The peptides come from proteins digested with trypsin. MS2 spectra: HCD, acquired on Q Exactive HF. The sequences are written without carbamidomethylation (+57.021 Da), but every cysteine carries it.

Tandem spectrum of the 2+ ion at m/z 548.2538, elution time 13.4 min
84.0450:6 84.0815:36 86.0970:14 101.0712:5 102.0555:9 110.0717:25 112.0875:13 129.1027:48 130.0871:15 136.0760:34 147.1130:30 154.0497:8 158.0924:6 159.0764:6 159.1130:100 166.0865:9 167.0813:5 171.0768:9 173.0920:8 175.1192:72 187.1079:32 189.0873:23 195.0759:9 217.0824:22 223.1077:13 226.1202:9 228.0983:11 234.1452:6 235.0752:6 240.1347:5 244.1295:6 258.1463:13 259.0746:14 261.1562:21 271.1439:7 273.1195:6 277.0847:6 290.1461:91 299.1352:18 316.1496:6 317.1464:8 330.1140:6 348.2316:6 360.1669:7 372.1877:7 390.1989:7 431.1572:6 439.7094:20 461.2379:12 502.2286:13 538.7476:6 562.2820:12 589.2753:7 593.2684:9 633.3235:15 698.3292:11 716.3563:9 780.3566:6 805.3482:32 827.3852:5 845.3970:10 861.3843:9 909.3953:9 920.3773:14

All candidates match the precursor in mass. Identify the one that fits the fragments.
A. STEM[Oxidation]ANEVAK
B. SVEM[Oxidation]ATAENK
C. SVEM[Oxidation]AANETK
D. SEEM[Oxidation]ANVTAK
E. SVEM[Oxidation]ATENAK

It is B, SVEM[Oxidation]ATAENK. Matches (b and y ions) = 2 for A, 10 for B, 7 for C, 2 for D and 8 for E.

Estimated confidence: near certain
Fragment annotation: 84.0450 is imm E-H2O; 84.0815 is imm K-NH3; 102.0555 is imm E; 129.1027 is y1-H2O; 130.0871 is y1-NH3; 147.1130 is y1; 159.1130 is a2; 187.1079 is b2; 244.1295 is y2-NH3; 261.1562 is y2; 316.1496 is b3; 372.1877 is y3-H2O; 390.1989 is y3; 461.2379 is y4; 562.2820 is y5; 633.3235 is y6; 716.3563 is y7-CH4SO; 780.3566 is y7; 845.3970 is y8-CH4SO; 909.3953 is y8